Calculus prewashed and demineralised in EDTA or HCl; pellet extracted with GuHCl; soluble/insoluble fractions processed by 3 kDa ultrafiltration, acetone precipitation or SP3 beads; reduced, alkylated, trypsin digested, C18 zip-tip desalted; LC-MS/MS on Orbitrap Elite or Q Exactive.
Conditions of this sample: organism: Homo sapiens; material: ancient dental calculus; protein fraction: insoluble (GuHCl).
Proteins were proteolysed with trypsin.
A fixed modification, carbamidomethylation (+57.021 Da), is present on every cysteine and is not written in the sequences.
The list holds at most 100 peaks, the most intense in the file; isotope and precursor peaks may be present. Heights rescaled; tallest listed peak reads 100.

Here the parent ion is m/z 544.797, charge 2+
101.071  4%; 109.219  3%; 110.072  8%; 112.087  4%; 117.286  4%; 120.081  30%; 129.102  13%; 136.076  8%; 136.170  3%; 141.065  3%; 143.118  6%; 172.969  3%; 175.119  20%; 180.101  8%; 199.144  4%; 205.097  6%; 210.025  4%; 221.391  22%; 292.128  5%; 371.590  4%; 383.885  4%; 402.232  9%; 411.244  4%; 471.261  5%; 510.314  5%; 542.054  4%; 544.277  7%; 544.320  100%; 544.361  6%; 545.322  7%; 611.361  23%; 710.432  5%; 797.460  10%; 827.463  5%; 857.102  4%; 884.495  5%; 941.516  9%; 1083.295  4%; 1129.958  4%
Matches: {"FGSSVTVVHR": "high, 99%"}
PTMs: none
Chemical formula: C48H77N15O14
Theoretical neutral mass: 1087.5774 Da
Share of listed intensity explained: 38%
Bonds covered: 8 of 9
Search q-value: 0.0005
Order not shown by the fragments: V8-H9
Identified fragments: 175.119 is y1 +R, 411.244 is y3 +VH, 510.314 is y4 +V, 611.361 is y5 +T, 710.432 is y6 +V, 797.460 is y7 +S, 884.495 is y8 +S, 941.516 is y9 +G, 471.261 is y9(2+), 205.097 is b2 +FG, 292.128 is b3 +S, 199.144 is VV internal, 110.072 is immonium H, 112.087 is immonium R-17, 120.081 is immonium F